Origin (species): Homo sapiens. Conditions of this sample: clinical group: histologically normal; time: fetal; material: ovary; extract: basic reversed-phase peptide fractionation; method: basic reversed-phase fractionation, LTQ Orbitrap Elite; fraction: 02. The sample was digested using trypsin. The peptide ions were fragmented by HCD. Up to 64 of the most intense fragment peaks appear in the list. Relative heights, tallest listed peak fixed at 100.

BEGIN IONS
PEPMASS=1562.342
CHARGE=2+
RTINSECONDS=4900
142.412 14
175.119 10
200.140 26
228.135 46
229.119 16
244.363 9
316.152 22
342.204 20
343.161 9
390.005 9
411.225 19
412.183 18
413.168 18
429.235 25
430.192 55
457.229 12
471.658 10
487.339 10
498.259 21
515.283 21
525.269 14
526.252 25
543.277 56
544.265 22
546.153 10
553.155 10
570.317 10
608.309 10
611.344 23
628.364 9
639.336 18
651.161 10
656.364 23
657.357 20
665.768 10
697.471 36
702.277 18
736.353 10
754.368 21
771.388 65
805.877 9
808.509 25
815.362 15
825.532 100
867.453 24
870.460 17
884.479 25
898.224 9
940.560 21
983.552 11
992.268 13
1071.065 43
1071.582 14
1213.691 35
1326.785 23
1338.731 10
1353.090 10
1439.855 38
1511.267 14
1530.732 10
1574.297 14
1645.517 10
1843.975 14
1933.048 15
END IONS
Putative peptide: NLSDLIDLVPSLC(+57.02)EDLLSSVDQPLKIAR (very high)
Monoisotopic mass: 3122.6533 Da
Protein: F-actin-capping protein subunit beta (CAPZB, P47756)
Protein positions: 24-51
Organism: Homo sapiens
Residues the ladder does not order: N1-L2, S3-D4, P10-L12, C13-D15, S18-V20, P23-L24, K25-A27
Fragment ions: 175.119 -> y1, 487.339 -> y4, 697.471 -> y6, 825.532 -> y7, 940.560 -> y8, 1213.691 -> y11, 1326.785 -> y12, 1439.855 -> y13, 1843.975 -> y16, 1071.065 -> y19 2+, 228.135 -> b2, 430.192 -> b4, 543.277 -> b5, 656.364 -> b6, 771.388 -> b7, 884.479 -> b8, 983.552 -> b9, 808.509 -> y7-NH3, 1338.731 -> y24-H2O 2+, 412.183 -> b4-H2O, 413.168 -> b4-NH3, 525.269 -> b5-H2O, 526.252 -> b5-NH3, 639.336 -> b6-NH3, 754.368 -> b7-NH3, 867.453 -> b8-NH3, 200.140 -> a2, 515.283 -> a5, 628.364 -> a6, 229.119 -> int DL, 316.152 -> int LSD, 342.204 -> int DLI, 343.161 -> int VDQ, 429.235 -> int LSDL, 457.229 -> int DLID, 702.277 -> int PSLC(+57.02)ED